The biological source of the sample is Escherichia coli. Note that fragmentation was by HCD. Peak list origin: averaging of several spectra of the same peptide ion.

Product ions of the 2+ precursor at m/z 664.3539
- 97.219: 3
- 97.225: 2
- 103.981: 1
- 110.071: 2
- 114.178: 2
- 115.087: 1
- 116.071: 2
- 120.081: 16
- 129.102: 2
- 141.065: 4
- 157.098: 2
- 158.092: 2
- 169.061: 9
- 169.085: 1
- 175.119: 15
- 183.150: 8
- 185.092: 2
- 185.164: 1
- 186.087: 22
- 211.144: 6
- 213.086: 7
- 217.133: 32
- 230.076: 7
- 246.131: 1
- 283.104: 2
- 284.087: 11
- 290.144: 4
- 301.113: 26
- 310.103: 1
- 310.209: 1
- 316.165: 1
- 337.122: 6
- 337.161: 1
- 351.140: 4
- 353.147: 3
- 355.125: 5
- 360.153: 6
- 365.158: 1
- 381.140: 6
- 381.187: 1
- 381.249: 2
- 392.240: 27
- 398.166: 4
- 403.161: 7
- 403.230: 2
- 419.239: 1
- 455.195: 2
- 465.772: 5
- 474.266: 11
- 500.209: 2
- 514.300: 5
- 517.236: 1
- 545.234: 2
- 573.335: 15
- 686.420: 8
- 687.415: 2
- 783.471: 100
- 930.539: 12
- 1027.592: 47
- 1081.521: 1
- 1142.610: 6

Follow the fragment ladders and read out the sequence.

The precursor has m/z 664.3539 and charge 2+, which gives a neutral mass of 1326.693 Da.

From the C-terminus, the y series, with water plus one proton (19.018) as its origin:
y1 175.119: +156.101 = R
y2 290.144: +115.025 = D
y3 403.230: +113.086 = L/I
y4 474.266: +71.036 = A
y5 573.335: +99.069 = V
y6 686.420: +113.085 = L/I
y7 783.471: +97.051 = P
y8 930.539: +147.068 = F
y9 1027.592: +97.053 = P
y10 1142.610: +115.018 = D
Beyond the last y ion, up to the whole peptide (MH+): 185.09 = a gap consistent with A + N, or G + Q

From a start of one proton (1.007), the b ions read from the N-terminal end:
b2 186.087: +185.080 = a gap consistent with A + N, or G + Q
b3 301.113: +115.026 = D
b4 398.166: +97.053 = P
b5 545.234: +147.068 = F

Reading, N- to C-terminus: <gap 185.080>DPFPLVALDR (unresolved stretches are given as masses). L = Leu or Ile.

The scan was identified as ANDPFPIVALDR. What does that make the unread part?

- AN: calculated 185.080, observed 185.080
The whole peptide comes to 1326.693 Da, against 1326.693 measured.

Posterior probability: 0.99
Peak labels:
  175.12 y1
  290.14 y2
  403.23 y3
  474.27 y4
  573.34 y5
  686.42 y6
  783.47 y7
  392.24 y7++
  930.54 y8
  465.77 y8++
  1027.59 y9
  514.30 y9++
  1142.61 y10
  186.09 b2
  301.11 b3
  398.17 b4
  545.23 b5
  169.06 b2-NH3
  283.10 b3-H2O
  284.09 b3-NH3
  381.14 b4-NH3
  158.09 a2
  517.24 a5
  183.15 PI-CO internal
  185.09 DP-CO internal
  211.14 PI internal
  213.09 DP internal
  230.08 ND internal
  310.21 PIV internal
  360.15 DPF internal
  381.25 PIVA internal
  120.08 imm F
  687.42 y6 13C